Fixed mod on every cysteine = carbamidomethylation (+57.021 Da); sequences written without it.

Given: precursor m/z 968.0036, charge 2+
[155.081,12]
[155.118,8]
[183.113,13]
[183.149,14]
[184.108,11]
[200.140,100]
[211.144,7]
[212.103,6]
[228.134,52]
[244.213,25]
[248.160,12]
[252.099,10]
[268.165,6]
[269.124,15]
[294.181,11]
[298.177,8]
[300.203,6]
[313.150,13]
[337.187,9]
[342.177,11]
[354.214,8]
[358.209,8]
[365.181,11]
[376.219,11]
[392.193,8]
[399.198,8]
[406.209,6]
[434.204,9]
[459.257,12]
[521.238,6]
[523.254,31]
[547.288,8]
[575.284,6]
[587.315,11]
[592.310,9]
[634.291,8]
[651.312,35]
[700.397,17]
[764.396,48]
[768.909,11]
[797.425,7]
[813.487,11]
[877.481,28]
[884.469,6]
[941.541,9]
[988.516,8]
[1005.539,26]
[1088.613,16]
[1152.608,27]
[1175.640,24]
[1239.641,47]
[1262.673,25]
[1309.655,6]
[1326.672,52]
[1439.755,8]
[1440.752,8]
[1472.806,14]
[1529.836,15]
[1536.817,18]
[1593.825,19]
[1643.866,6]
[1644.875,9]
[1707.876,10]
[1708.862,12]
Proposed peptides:
#1 NINGPLSSFQILQM(+15.99)QTK	near certain
PTMs: oxidation on M14; Precursor error: -0.3 ppm; Share of listed intensity explained: 81%; Backbone bonds with an ion: 14 of 16; Protein: Cleavage and polyadenylation specificity factor subunit, putative (EHI_106110, C4M386); Taxon: Entamoeba histolytica; Precursor neutral mass: 1933.993 Da
Ion assignments: 200.140 -> a(2); 228.134 -> b(2); 1326.672 -> y(11); 764.396 -> y(6); 1239.641 -> y(10); 651.312 -> y(5); 523.254 -> y(4); 877.481 -> y(7); 1152.608 -> y(9); 1005.539 -> y(8); 1262.673 -> y(11)-CH4SO; 1175.640 -> y(10)-CH4SO; 1593.825 -> y(14); 1536.817 -> y(13); 700.397 -> y(6)-CH4SO; 1088.613 -> y(9)-CH4SO; 269.124 -> internal NGP; 1529.836 -> y(14)-CH4SO; 183.149 -> internal PL-CO; 1472.806 -> y(13)-CH4SO; 248.160 -> y(2); 459.257 -> y(4)-CH4SO; 155.081 -> internal GP; 376.219 -> y(3); 587.315 -> y(5)-CH4SO; 768.909 -> y(13)²⁺; 342.177 -> b(3); 813.487 -> y(7)-CH4SO; 1707.876 -> y(15); 941.541 -> y(8)-CH4SO; 592.310 -> b(6)-NH3; 1644.875 -> y(15)-CH4SO isotope; 634.291 -> y(5)-NH3; 1440.752 -> y(12) isotope; 399.198 -> b(4); 358.209 -> y(3)-H2O; 1439.755 -> y(12); 298.177 -> internal PLS; 988.516 -> y(8)-NH3; 211.144 -> internal PL; 797.425 -> y(14)²⁺; 1309.655 -> y(11)-NH3; 268.165 -> internal GPL; 1643.866 -> y(15)-CH4SO

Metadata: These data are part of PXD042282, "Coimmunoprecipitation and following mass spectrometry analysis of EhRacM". Origin (species): Entamoeba histolytica HM-1:IMSS. DSP crosslinking, anti-HA agarose immunoprecipitation, HA-peptide elution; SP3 cleanup, reduction/alkylation, on-bead trypsin digestion; nanoLC C18 reverse-phase, Orbitrap Fusion Lumos DDA with HCD; Mascot/Scaffold search. Conditions of this sample: strain: HM-1:IMSS; material: trophozoites; genotype: HA-EhRacM overexpression; treatment: DSP crosslinking; medium: BIS medium; extract: anti-HA co-immunoprecipitation eluate. The sample was digested using trypsin. Acquired on Orbitrap Fusion Lumos.